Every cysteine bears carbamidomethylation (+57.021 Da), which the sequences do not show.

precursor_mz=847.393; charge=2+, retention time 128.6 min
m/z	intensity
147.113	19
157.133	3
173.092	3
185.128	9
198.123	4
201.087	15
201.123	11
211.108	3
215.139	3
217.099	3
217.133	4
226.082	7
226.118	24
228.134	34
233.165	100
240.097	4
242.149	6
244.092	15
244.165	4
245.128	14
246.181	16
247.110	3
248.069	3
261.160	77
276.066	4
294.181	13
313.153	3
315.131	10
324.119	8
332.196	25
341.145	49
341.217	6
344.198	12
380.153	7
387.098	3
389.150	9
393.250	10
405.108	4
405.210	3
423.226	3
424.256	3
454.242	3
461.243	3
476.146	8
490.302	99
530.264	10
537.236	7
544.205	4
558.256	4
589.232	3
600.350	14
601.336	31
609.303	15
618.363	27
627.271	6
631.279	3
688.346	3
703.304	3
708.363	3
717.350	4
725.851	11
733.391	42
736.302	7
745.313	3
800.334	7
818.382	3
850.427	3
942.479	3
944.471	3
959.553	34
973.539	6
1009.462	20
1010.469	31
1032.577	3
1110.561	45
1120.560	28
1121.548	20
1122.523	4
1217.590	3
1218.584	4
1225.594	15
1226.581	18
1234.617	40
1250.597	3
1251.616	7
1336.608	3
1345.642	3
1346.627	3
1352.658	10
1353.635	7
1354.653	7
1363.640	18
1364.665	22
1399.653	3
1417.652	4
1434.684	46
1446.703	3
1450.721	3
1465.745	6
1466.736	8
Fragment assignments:
147.113 y1 +K
294.181 y2 +F
423.226 y3 +E
609.303 y4 +W
708.363 y5 +V
942.479 y7 +SF
1110.561 y9 +PA
1225.594 y10 +D
1353.635 y11 +Q
1450.721 y12 +P
725.851 y12++
244.092 b2 +EN
341.145 b3 +P
405.210 y3-H2O
1336.608 y11-NH3
717.350 y12-NH3++
226.082 b2-H2O
324.119 b3-NH3
313.153 a3
Proposed sequence: ENPQDPASFVWEFK
Posterior probability: 99%
Close rivals: none close
Elemental formula: C79H108N18O24 | Matched intensity: 17% | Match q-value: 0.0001 | Protein: Uncharacterized protein (B9G79_07050, A0A1Z3N7B5) | Position in protein: 443-456 | Species: Bdellovibrio bacteriovorus | Measured neutral mass: 1692.771 Da | Stretches of unproven order: E1-N2, P6-A7, S8-F9

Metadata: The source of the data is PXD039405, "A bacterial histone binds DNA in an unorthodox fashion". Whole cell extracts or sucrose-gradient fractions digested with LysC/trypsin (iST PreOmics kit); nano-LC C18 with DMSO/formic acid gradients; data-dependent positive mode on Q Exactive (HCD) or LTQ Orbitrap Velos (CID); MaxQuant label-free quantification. Sample conditions: organism: Bdellovibrio bacteriovorus; material: cells; extract: whole cell extract; method: Q Exactive, HCD, 120 min gradient. Enzyme used for proteolysis: trypsin. Fragmented by HCD.